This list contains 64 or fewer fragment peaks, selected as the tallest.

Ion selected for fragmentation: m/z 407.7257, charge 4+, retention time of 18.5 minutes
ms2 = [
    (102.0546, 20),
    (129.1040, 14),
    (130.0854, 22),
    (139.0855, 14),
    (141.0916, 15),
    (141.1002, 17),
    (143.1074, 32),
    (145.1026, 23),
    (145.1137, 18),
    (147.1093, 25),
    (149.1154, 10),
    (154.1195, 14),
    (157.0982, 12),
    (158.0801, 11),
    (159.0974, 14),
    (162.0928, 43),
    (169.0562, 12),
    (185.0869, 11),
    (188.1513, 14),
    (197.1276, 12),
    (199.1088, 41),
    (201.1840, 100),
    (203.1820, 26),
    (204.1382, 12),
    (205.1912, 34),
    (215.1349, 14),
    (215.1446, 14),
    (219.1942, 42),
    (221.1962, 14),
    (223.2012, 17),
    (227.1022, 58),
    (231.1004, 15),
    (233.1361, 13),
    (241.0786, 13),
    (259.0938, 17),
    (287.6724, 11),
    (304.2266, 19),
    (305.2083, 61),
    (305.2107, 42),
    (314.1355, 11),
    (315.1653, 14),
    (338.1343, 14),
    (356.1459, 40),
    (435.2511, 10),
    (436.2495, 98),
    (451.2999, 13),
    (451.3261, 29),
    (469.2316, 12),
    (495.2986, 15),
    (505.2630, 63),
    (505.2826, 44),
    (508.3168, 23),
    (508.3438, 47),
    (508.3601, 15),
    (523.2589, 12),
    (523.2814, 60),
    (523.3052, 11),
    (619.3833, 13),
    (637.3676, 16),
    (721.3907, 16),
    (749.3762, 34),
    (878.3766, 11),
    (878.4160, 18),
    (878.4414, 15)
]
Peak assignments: b1 (436.2495), b2 (523.2814), b4 (749.3762), b5 (878.4160), a4 (721.3907), int. SPE (314.1355), int. PEE-18 (338.1343), int. PEE (356.1459), int. PEEL (469.2316), imm(E) (102.0546), tag ion (305.2107)
Peptide call: [iTRAQ8plex]-MSPEELEGK[iTRAQ8plex]
Confidence in the match: confident, 99%
Competing matches: none close
Monoisotopic mass: 1626.8748 Da
Matched intensity: 23%
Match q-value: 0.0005
Source protein: 2-oxoglutarate synthase (TEU_08755, A0A097QVB9)
Protein positions: 242-250
Organism: Thermococcus eurythermalis
Neutral mass: 1626.874 Da
Stretches of unproven order: P3-E4, L6-K9

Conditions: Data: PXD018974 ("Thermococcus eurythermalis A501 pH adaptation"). Sample from Thermococcus eurythermalis. Experimental condition: strain: A501; material: cells; medium: Thermococcales rich medium; time: mid-exponential phase; mixed conditions: pH 4, pH 7 (control), pH 9; genome: CP008887-CP008888. Digestion: trypsin. What were the spectra measured on? TripleTOF 5600.